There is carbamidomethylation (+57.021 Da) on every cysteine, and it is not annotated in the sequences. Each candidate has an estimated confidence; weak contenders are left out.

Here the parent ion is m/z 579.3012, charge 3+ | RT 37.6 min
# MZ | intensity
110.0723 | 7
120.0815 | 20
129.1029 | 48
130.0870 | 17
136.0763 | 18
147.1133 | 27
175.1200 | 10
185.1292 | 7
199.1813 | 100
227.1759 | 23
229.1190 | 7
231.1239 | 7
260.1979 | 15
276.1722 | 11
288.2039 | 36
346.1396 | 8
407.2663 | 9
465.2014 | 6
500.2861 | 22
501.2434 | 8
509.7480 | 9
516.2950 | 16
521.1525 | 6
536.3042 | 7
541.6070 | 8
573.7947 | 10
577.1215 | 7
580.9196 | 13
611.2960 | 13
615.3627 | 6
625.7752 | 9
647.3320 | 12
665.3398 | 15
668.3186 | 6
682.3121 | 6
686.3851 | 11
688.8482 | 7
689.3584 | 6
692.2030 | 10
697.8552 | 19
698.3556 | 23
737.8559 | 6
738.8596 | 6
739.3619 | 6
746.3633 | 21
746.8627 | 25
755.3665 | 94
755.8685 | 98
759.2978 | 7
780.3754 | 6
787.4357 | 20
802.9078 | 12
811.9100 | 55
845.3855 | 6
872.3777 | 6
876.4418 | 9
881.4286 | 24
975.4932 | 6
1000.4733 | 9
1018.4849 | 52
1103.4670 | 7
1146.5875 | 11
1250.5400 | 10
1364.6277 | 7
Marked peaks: 147.1133 [y1 +K], 260.1979 [y2 +L], 407.2663 [y3 +F], 536.3042 [y4 +E], 780.3754 [y6 +DE], 881.4286 [y7 +T], 1018.4849 [y8 +H], 509.7480 [y8²⁺], 1146.5875 [y9 +K], 573.7947 [y9²⁺], 647.3320 [y10²⁺ +F], 697.8552 [y11²⁺ +T], 755.3665 [y12²⁺ +D], 811.9100 [y13²⁺ +L], 541.6070 [y13³⁺], 227.1759 [b2 +LL], 738.8596 [b12²⁺], 129.1029 [y1-H2O], 130.0870 [y1-NH3], 1000.4733 [y8-H2O], 688.8482 [y11-H2O²⁺], 746.3633 [y12-H2O²⁺], 802.9078 [y13-H2O²⁺], 199.1813 [a2], 229.1190 [internal LD], 276.1722 [internal FK], 110.0723 [imm H], 120.0815 [imm F], 698.3556 [y11²⁺ isotope], 739.3619 [b12²⁺ isotope], 746.8627 [y12-H2O²⁺ isotope], 755.8685 [y12²⁺ isotope]
Matches:
- LLDTFKHTDEEFLK (99%)
Modified residues: none
Theoretical neutral mass: 1734.8829 Da
Error: -0.6 ppm
Share of listed intensity explained: 71%
Bonds covered: 12 of 13
Source protein: Integrin-linked kinase-associated serine/threonine phosphatase 2C (ILKAP, Q9H0C8)
Residues: 191-204
Stretches of unproven order: D9-E10

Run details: The analysed material came from Homo sapiens. Peptide fragmentation: HCD.